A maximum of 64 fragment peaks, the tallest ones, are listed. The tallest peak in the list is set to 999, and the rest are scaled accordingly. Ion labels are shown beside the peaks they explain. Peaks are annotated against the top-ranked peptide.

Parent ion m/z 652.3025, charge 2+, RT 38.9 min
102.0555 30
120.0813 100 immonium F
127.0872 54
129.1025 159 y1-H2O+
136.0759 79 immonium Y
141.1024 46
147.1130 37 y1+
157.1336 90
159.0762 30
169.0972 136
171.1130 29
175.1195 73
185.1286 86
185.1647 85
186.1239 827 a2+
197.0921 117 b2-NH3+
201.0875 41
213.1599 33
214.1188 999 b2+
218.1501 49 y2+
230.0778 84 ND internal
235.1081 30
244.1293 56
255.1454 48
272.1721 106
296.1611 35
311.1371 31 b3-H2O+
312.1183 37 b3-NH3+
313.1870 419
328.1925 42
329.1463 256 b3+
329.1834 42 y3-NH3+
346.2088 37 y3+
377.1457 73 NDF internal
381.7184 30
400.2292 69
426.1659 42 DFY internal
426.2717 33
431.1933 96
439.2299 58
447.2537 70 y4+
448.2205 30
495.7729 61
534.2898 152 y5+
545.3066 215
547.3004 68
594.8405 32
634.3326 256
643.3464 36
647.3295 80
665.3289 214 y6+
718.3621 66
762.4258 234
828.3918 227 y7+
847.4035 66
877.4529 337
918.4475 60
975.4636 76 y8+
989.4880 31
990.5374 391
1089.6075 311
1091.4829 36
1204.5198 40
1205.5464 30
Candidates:
- VNDFYMSTQAK | very strong, 99%
Modified residues: none
Matched intensity: 47%
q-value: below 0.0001
Taxon: Paracoccus denitrificans
Looks chimeric with: NVVIDKSFGAPR (2+, m/z 651.86): y1+ (175.1195); y2+ (272.1721); b3+ (313.1870); y4+ (400.2292); b4+ (426.2717); y5+ (547.3004); y6+ (634.3326); y7+ (762.4258); y8+ (877.4529); y9+ (990.5374); y10+ (1089.6075)

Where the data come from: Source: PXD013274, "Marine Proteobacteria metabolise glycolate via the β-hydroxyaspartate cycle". organism=Paracoccus denitrificans PD1222. Sample details: strain: PD1222; material: cells; time: mid-exponential phase; extract: SDS lysate, tryptic peptides (SP3). Protein digestion was performed with trypsin. What were the spectra measured on? Q Exactive.